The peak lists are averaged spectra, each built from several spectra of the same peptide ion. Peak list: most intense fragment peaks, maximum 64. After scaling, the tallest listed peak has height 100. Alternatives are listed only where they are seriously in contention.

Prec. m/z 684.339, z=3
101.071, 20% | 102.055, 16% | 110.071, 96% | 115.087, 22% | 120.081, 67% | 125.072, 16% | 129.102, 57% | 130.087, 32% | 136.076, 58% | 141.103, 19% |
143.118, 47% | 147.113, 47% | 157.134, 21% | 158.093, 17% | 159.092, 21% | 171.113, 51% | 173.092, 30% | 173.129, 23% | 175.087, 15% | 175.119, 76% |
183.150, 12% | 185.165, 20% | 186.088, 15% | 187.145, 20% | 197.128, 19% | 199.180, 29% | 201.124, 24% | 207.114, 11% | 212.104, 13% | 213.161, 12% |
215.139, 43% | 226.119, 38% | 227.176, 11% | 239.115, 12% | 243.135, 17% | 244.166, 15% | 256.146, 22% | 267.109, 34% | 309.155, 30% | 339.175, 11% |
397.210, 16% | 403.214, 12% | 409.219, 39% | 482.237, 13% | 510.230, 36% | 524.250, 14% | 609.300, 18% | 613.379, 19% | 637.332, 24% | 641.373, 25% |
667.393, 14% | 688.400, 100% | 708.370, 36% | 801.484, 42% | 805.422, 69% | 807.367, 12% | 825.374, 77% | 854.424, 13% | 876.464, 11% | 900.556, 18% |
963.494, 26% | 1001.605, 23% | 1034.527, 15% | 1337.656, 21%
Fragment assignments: [(175.119, "y1 +R"), (409.219, "y3 +FS"), (524.250, "y4 +D"), (637.332, "y5 +L"), (708.370, "y6 +A"), (805.422, "y7 +P"), (403.214, "y7²⁺"), (876.464, "y8 +A"), (963.494, "y9 +S"), (1034.527, "y10 +A"), (171.113, "b2 +VA"), (854.424, "b9"), (158.093, "y1-NH3"), (1337.656, "y13-CH4SO"), (143.118, "a2"), (397.210, "int(PALD)"), (110.071, "Imm-H"), (120.081, "Imm-F"), (136.076, "Imm-Y")]
Interpretation: VAIGTAHGM(ox)YASAPALDFSR
Probability correct: 99%
PTMs: oxidation on M9; Intensity explained: 38%; Bond coverage: 11 of 19; From protein: D-tagatose-1,6-bisphosphate aldolase subunit GatY (gatY, P0C8J6); Location: 174-193; Taxon: Escherichia coli; Order not shown by the fragments: V1-A2, I3-M9, F18-S19

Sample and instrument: The analysed material came from Escherichia coli. The spectra were recorded with HCD fragmentation.